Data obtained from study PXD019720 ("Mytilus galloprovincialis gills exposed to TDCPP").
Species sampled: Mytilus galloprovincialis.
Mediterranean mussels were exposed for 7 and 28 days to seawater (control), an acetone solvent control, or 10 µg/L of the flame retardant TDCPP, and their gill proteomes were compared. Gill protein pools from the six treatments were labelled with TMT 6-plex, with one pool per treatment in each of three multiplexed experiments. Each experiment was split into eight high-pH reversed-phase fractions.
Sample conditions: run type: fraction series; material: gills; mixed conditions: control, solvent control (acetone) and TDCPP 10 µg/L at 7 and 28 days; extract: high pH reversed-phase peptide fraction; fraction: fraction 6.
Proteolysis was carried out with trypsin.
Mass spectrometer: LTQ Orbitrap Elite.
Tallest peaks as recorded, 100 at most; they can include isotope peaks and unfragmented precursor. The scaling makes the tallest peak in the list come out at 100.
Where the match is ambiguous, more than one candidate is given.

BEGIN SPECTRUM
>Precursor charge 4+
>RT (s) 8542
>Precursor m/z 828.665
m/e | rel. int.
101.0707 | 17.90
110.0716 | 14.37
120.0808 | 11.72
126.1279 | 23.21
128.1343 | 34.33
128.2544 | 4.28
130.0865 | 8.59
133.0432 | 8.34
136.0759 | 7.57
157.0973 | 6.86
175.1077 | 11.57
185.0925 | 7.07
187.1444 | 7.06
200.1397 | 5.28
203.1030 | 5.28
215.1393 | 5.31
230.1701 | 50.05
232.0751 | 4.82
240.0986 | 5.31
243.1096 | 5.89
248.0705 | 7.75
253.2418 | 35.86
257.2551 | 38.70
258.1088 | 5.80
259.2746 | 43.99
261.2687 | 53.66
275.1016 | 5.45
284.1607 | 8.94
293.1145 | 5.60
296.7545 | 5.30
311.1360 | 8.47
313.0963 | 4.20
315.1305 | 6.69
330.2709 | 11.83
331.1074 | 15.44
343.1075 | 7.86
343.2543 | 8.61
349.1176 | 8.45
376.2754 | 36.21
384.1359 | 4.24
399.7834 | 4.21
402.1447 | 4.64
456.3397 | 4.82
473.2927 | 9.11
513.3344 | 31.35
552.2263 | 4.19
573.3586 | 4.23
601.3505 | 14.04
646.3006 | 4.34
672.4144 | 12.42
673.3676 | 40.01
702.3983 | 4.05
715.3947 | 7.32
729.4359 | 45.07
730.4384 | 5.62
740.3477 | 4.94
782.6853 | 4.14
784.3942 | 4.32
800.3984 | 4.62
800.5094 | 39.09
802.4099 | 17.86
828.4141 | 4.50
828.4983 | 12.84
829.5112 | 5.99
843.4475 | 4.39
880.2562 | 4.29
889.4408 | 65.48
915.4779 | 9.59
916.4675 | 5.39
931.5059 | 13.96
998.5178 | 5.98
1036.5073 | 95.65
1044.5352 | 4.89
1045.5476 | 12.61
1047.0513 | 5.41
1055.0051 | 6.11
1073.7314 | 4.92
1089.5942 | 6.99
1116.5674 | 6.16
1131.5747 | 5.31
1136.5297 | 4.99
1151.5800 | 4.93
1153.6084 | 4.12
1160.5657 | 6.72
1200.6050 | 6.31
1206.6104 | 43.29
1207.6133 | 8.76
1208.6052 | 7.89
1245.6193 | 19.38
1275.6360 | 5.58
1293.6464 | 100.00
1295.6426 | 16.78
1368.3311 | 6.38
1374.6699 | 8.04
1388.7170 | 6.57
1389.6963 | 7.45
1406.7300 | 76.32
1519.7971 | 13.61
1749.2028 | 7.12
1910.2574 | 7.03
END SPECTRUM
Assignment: TTQDK[TMT6plex]QNAEQAC[Carbamidomethyl]STILSGIFSEC[Carbamidomethyl]HK[TMT6plex]
Chance of being right: 0.99
Other possibilities: n/a
PTMs: a TMT 6/10/11-plex tag on K5, carbamidomethylation on C12, carbamidomethylation on C23 and a TMT 6/10/11-plex tag on K25
Calculated monoisotopic mass: 3310.6328 Da
Share of listed intensity explained: 60%
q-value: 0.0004
From protein: SCO-spondin (MGAL_10B040589, A0A8B6DPQ0)
Position in protein: 421-445
Residues the ladder does not order: Q3-Q6, A8-E9, Q10-I15, G18-I19
Peaks accounted for: 376.28: y1 +K[TMT6plex], 513.33: y2 +H, 673.37: y3 +C[Carbamidomethyl], 802.41: y4 +E, 889.44: y5 +S, 1036.51: y6 +F, 1206.61: y8 +GI, 1293.65: y9 +S, 1406.73: y10 +L, 203.10: b2 +TT, 931.51: b6, 1045.55: b7 +N, 1245.62: b9 +AE, 784.39: y4-H2O, 1131.57: y7-H2O, 1275.64: y9-H2O, 1388.72: y10-H2O, 1389.70: y10-NH3, 185.09: b2-H2O, 175.11: a2, 187.14: internal-TI-CO, 215.14: internal-TI, 232.08: internal-AC[Carbamidomethyl], 240.10: internal-EQ-H2O, 243.11: internal-QN, 248.07: internal-C[Carbamidomethyl]S, 258.11: internal-EQ, 315.13: internal-NAE, 331.11: internal-C[Carbamidomethyl]ST-H2O, 349.12: internal-C[Carbamidomethyl]ST, 473.29: internal-DK[TMT6plex], 601.35: internal-QDK[TMT6plex], 702.40: internal-TQDK[TMT6plex], 715.39: internal-DK[TMT6plex]QN, 101.07: imm(Q), 110.07: imm(H), 120.08: imm(F), 133.04: imm(C(cam)), 230.17: whole tag, 126.13: reporter ion, 128.13: reporter ion, 1207.61: y8+i